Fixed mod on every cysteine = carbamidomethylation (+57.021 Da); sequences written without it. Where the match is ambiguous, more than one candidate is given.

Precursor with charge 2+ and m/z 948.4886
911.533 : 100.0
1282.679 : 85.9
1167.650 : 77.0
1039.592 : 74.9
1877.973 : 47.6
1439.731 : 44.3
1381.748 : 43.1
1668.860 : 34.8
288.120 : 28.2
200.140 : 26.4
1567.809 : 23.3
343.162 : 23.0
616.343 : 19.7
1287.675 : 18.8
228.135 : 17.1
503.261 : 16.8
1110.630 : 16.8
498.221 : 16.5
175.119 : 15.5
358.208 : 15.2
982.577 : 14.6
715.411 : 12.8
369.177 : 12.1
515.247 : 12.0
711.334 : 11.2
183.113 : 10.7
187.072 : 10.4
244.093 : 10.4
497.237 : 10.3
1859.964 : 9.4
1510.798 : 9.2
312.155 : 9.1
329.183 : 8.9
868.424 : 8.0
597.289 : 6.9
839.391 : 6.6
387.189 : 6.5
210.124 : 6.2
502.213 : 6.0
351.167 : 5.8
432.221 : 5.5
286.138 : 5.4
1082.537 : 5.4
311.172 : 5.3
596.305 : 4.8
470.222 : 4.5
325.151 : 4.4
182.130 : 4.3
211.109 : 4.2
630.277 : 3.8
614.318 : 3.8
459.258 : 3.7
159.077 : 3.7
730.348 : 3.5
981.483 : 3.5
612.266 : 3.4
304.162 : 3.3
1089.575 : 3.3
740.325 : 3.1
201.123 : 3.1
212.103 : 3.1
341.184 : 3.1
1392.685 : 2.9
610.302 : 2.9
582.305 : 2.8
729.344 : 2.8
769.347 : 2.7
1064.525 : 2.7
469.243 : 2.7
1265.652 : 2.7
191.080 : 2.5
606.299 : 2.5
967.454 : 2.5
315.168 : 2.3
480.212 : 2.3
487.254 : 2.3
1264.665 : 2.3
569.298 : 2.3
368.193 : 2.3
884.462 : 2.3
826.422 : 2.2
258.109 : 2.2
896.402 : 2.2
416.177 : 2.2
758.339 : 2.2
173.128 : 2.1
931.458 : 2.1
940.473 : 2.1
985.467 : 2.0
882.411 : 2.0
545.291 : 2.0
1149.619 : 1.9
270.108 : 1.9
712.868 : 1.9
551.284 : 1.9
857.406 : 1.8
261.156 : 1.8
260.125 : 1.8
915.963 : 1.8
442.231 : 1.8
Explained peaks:
159.077  TG internal
173.128  VT-CO internal
175.119  y(1)
183.113  VT-H2O internal
187.072  GE internal
200.140  a(2)
201.123  VT internal
210.124  b(2)-H2O
211.109  b(2)-NH3
228.135  b(2)
244.093  DGA internal
258.109  QE internal
270.108  TGE-H2O internal
288.120  TGE internal
304.162  y(2)
311.172  b(3)-H2O
312.155  b(3)-NH3
329.183  b(3)
343.162  VDGA internal
368.193  b(4)-H2O
369.177  b(4)-NH3
387.189  VTGE internal
432.221  y(3)
442.231  LAQE internal
487.254  a(5)
497.237  b(5)-H2O
498.221  b(5)-NH3
503.261  y(4)
515.247  b(5)
596.305  b(6)-H2O
597.289  b(6)-NH3
614.318  b(6)
616.343  y(5)
711.334  b(7)-H2O
715.411  y(6)
729.344  b(7)
826.422  y(17)-NH3^2
839.391  b(9)-H2O
857.406  b(9)
884.462  y(18)^2
911.533  y(8)
967.454  b(11)-H2O
982.577  y(9)
985.467  b(11)
1039.592  y(10)
1110.630  y(11)
1167.650  y(12)
1264.665  y(13)-H2O
1265.652  y(13)-NH3
1282.679  y(13)
1381.748  y(14)
1510.798  y(15)
1567.809  y(16)
1668.860  y(17)
Best hit: QVTGEVDGAGAPVVLAQER
Estimated confidence: 90%
Could also be: none found
Mods: none | Monoisotopic mass: 1894.9749 Da | Precursor mass error: -6.4 ppm | Share of listed intensity explained: 76% | Cleavages seen: 17 of 18 | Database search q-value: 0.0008 | Protein's organism: Streptomyces rimosus | Measured neutral mass: 1894.963 Da | Order not fixed by the main ion series: P12-V13

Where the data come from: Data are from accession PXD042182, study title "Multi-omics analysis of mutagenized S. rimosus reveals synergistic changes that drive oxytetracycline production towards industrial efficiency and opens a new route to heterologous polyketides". The sample was sourced from Streptomyces rimosus subsp. rimosus. The peptides come from proteins digested with trypsin. For these measurements the instrument was Q Exactive HF. Peaks come from MaxQuant's processed lists, in which most multiply charged fragments are given as 1+.